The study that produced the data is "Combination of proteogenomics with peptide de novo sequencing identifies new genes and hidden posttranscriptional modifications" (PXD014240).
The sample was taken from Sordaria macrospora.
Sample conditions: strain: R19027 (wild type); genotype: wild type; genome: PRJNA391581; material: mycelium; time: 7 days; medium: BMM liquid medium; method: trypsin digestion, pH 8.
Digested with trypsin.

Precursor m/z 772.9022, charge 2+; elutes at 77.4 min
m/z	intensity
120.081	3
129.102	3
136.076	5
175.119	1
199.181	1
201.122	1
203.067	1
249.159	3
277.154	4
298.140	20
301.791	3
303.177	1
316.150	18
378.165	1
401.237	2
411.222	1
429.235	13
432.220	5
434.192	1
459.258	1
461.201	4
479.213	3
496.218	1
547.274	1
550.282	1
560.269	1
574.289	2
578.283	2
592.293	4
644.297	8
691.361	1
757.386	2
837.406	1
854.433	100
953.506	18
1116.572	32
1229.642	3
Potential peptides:
1. DSLIYVPLPDEAGR - 99%
Cleavages seen: 10 of 13
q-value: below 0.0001
From protein: CDC48 protein (SMACR_00109, A0A8S8ZNS3)
Protein positions: 661-674
Organism: Sordaria macrospora
Observed mass: 1543.790 Da
Termini: one end was not made by the enzyme
Order not shown by the fragments: D1-S2, P9-D10, A12-G13
Matched peaks: 175.119 y1+; 303.177 y3+; 432.220 y4+; 644.297 y6+; 757.386 y7+; 854.433 y8+; 953.506 y9+; 1116.572 y10+; 1229.642 y11+; 203.067 b2+; 316.150 b3+; 429.235 b4+; 592.293 b5+; 691.361 b6+; 837.406 y8-NH3+; 550.282 y10-NH3++; 298.140 b3-H2O+; 411.222 b4-H2O+; 574.289 b5-H2O+; 401.237 a4+; 201.122 internal-SL; 249.159 internal-IY-CO; 277.154 internal-IY; 136.076 imm(Y)